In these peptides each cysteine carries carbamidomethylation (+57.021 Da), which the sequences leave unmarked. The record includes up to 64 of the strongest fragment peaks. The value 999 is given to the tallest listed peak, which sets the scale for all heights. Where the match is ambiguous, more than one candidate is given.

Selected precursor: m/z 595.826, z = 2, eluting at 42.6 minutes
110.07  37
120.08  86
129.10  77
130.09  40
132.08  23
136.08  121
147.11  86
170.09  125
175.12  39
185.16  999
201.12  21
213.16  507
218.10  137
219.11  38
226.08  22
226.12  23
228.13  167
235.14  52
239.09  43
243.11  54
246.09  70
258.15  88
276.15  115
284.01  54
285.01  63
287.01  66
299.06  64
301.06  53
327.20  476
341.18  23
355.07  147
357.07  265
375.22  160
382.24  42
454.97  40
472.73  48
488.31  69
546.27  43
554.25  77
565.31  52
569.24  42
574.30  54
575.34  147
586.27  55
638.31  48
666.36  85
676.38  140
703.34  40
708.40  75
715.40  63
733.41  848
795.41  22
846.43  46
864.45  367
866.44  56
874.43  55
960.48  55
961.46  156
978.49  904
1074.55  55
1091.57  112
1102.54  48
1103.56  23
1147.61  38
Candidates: {"VLNMGTSIVEK": "99%"}
Chemical formula: C51H91N13O17S
Explained intensity: 72%
Bond coverage: 10 of 10
Organism: Homo sapiens
Order not fixed by the main ion series: none
Fragment annotation:
110.07  37 = unassigned
120.08  86 = unassigned
129.10  77 = y1-18
130.09  40 = y1-17
132.08  23 = unassigned
136.08  121 = unassigned
147.11  86 = y1
170.09  125 = unassigned
175.12  39 = unassigned
185.16  999 = a2
201.12  21 = internal SI
213.16  507 = b2
218.10  137 = internal NM-28
219.11  38 = unassigned
226.08  22 = unassigned
226.12  23 = unassigned
228.13  167 = internal LN
235.14  52 = unassigned
239.09  43 = unassigned
243.11  54 = unassigned
246.09  70 = internal NM
258.15  88 = y2-18
276.15  115 = y2
284.01  54 = unassigned
285.01  63 = unassigned
287.01  66 = unassigned
299.06  64 = unassigned
301.06  53 = unassigned
327.20  476 = b3
341.18  23 = unassigned
355.07  147 = unassigned
357.07  265 = unassigned
375.22  160 = y3
382.24  42 = unassigned
454.97  40 = unassigned
472.73  48 = unassigned
488.31  69 = y4
546.27  43 = unassigned
554.25  77 = unassigned
565.31  52 = unassigned
569.24  42 = unassigned
574.30  54 = unassigned
575.34  147 = y5
586.27  55 = unassigned
638.31  48 = unassigned
666.36  85 = unassigned
676.38  140 = y6
703.34  40 = b7
708.40  75 = unassigned
715.40  63 = y7-18
733.41  848 = y7
795.41  22 = unassigned
846.43  46 = y8-18
864.45  367 = y8
866.44  56 = unassigned
874.43  55 = unassigned
960.48  55 = y9-18
961.46  156 = y9-17
978.49  904 = y9
1074.55  55 = y10-17
1091.57  112 = y10
1102.54  48 = unassigned
1103.56  23 = unassigned
1147.61  38 = unassigned

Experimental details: The sample under study is from Homo sapiens. Precursors were fragmented using HCD.